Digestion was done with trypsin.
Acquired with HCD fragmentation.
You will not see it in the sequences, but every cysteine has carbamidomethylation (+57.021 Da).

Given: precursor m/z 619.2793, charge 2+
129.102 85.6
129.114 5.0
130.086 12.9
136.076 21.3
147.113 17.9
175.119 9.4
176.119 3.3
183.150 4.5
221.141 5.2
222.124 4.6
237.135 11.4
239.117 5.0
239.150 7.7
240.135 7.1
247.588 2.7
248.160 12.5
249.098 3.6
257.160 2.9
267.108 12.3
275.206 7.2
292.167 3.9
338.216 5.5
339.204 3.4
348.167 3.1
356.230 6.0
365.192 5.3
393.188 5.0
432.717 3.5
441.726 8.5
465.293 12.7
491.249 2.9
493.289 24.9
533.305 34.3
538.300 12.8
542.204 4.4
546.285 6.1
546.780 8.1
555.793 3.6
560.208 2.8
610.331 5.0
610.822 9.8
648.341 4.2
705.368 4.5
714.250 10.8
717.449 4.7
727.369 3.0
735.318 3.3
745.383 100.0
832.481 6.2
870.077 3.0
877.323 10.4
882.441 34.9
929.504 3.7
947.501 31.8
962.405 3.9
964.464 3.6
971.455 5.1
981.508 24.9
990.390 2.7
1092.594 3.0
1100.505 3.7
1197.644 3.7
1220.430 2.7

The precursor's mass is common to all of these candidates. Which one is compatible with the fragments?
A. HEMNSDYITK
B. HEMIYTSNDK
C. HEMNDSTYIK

It's A: HEMNSDYITK. Count of matched b and y ions: 8 for A, 4 for B and 5 for C.

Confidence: confident, 99%
Annotation: y1-H2O (129.102) | y1-NH3 (130.086) | Y immonium (136.076) | y1 (147.113) | a2 (239.117) | y2 (248.160) | b2-H2O (249.098) | b2 (267.108) | b6 (714.250) | b7 (877.323) | a8 (962.405) | y8 (971.455) | b8 (990.390) | y9 (1100.505)
Probably co-isolated: YKDDLESIKK, 2+, precursor 619.83. Ions: y2 (275.206) | b2 (292.167) | y6 (717.449) | y7 (832.481) | y8 (947.501) | b8 (964.464)